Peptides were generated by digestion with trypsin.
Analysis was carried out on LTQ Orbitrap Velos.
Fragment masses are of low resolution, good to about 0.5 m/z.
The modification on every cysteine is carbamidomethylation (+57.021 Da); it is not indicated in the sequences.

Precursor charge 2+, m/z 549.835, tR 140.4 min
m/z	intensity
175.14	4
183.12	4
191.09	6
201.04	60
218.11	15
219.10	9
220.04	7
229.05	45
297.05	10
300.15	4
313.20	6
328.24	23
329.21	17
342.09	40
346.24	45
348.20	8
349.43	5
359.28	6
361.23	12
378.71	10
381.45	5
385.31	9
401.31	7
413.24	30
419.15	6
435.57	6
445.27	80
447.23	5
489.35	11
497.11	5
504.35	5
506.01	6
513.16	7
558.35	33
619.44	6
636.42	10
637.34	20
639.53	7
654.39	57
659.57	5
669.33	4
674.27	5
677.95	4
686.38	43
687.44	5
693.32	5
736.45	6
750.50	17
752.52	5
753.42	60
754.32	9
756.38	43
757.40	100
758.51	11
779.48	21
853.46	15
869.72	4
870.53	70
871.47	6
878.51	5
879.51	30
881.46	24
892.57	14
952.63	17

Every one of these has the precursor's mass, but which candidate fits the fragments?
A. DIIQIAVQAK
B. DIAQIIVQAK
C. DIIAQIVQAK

C
Series b and y, matched ions: 12 for A, 12 for B and 15 for C.

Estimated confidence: 99%
Matched peaks: {"a2+": 201.04, "y2+": 218.11, "b2+": 229.05, "y3-H2O+": 328.24, "b3+": 342.09, "y3+": 346.24, "a4+": 385.31, "b4+": 413.24, "y4+": 445.27, "y5+": 558.35, "b6-H2O+": 636.42, "b6-NH3+": 637.34, "b6+": 654.39, "y6-NH3+": 669.33, "y6+": 686.38, "y6+ isotope": 687.44, "b7-NH3+": 736.45, "b7+": 753.42, "b7+ isotope": 754.32, "y7+": 757.40, "y7+ isotope": 758.51, "y8-NH3+ or a8+": 853.46, "y8+": 870.53, "y8+ isotope": 871.47, "b8+": 881.46, "b9+": 952.63}